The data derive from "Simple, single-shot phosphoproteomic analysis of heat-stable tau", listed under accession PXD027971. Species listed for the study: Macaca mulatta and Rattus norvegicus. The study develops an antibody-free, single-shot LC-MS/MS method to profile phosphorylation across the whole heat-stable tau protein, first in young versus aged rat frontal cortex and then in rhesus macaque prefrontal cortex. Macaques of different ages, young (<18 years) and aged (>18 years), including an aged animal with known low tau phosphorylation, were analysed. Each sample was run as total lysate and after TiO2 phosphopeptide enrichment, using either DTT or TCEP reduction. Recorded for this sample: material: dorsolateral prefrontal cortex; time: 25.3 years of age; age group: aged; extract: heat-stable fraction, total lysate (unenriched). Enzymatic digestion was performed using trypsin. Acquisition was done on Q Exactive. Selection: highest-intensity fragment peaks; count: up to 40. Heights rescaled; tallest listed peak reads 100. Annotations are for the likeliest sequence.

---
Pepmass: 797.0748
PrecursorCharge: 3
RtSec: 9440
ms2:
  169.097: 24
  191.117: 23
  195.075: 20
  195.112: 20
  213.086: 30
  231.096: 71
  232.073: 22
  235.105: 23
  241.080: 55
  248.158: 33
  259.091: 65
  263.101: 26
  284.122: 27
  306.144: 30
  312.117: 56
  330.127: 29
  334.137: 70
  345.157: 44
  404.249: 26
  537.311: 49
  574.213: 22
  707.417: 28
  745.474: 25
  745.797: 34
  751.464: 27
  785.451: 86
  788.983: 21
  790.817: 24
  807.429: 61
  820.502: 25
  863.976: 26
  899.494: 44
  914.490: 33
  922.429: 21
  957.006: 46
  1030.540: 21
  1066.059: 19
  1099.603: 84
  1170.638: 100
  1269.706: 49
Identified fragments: 248.158: y2; 404.249: y4; 785.451: y8; 914.490: y9; 1099.603: y11; 1170.638: y12; 1269.706: y13; 807.429: y16++; 863.976: y17++; 899.494: y18++; 957.006: y19++; 1030.540: y20++; 1066.059: y21++; 259.091: b2; 330.127: b3; 241.080: b2-H2O; 312.117: b3-H2O; 574.213: b5-H2O; 231.096: a2; 169.097: int PA; 232.073: int CQ; 235.105: int FD-CO; 263.101: int FD; 334.137: int AFD; 345.157: int ICQ
Candidates, best first:
* EEAFDAICQLVAGKEPANVGVTK	0.99
Modifications: none | Molecular formula: C104H169N27O35S | Calculated mass: 2388.1995 Da | Bonds covered: 13 of 22 | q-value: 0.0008 | Organism: Macaca mulatta | Precursor neutral mass: 2388.203 Da | Order not shown by the fragments: C8-L10, G13-K14, P16-V19, G20-V21, T22-K23